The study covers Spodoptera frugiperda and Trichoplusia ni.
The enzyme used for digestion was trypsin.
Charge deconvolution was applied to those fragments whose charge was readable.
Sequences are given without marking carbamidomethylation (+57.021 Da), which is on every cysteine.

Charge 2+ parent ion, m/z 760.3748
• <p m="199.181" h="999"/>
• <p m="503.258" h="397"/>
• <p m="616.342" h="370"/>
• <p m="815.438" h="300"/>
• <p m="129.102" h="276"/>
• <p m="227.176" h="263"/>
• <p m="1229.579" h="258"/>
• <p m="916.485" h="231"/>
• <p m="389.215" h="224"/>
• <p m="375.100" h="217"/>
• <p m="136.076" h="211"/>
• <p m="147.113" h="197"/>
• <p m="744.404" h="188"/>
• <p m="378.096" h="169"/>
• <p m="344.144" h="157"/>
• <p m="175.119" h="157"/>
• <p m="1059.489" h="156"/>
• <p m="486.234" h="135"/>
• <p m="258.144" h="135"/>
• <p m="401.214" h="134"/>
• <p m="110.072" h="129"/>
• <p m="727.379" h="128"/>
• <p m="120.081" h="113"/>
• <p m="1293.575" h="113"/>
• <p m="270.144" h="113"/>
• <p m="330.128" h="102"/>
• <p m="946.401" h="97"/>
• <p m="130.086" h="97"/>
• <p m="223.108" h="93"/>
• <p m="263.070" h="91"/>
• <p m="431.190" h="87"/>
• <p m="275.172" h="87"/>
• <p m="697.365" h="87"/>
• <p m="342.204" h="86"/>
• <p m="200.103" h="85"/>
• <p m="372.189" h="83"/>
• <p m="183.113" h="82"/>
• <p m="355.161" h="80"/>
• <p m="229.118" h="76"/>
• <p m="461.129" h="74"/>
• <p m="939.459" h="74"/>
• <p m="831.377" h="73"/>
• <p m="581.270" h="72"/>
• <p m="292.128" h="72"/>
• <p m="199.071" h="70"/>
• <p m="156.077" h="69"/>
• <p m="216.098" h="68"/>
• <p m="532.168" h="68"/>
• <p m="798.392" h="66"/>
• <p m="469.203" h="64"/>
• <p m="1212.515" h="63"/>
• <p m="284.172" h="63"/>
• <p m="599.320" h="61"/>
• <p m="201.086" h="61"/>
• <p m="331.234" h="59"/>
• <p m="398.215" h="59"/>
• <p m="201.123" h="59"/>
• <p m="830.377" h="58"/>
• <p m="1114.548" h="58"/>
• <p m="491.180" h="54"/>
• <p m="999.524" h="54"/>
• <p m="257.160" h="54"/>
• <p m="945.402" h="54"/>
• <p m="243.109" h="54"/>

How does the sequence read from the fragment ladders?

A precursor at m/z 760.3748 with charge 2+ means a neutral mass of 1518.735 Da.

y ladder as read from the C-terminus, with water plus a proton (19.018) as the base:
y1 147.113: +128.095 = K
y2 275.172: +128.059 = Q
y3 389.215: +114.043 = N
y4 503.258: +114.043 = N
y5 616.342: +113.084 = L/I
y6 744.404: +128.062 = Q
y7 815.438: +71.034 = A
y8 916.485: +101.047 = T
y(n) 1293.575: +377.090 = residues not identified by this step
Step from the last y ion to MH+: 226.17 = a mass that would fit L/I + L/I

With a proton (1.007) as the starting point, the b ladder from the N-terminus reads:
b2 227.176: +226.169 = a mass that would fit L/I + L/I
b3 342.204: +115.028 = D

From b 342.204, y 916.485 and the neutral mass: 262.06 = a gap that could be D + M(+15.99)

Together the steps give <gap 226.169>D<gap 262.06>TAQLNNQK, with each open stretch written as its mass. Any L could be I.

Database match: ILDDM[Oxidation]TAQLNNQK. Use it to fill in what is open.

- IL: calculated 226.168, observed 226.169
- DM[Oxidation]: calculated 262.062, observed 262.06
Calculated mass 1518.735 Da; observed 1518.735 Da.

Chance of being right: 99%
Explained peaks: 129.102 -> y1-H2O | 130.086 -> y1-NH3 | 147.113 -> y1 | 199.181 -> a2 | 200.103 -> int AQ | 201.123 -> int LD-CO | 227.176 -> b2 | 229.118 -> int LD | 243.109 -> int NQ | 257.160 -> y2-H2O | 258.144 -> y2-NH3 | 263.070 -> int DM[Oxidation] | 275.172 -> y2 | 342.204 -> b3 | 344.144 -> int LDD | 372.189 -> y3-NH3 | 378.096 -> int DDM[Oxidation] | 389.215 -> y3 | 486.234 -> y4-NH3 | 491.180 -> int LDDM[Oxidation] | 503.258 -> y4 | 581.270 -> y10-NH3++ | 599.320 -> y5-NH3 | 616.342 -> y5 | 727.379 -> y6-NH3 | 744.404 -> y6 | 815.438 -> y7 | 916.485 -> y8 | 999.524 -> y9-CH4SO | 1114.548 -> y10-CH4SO | 1229.579 -> y11-CH4SO | 1293.575 -> y11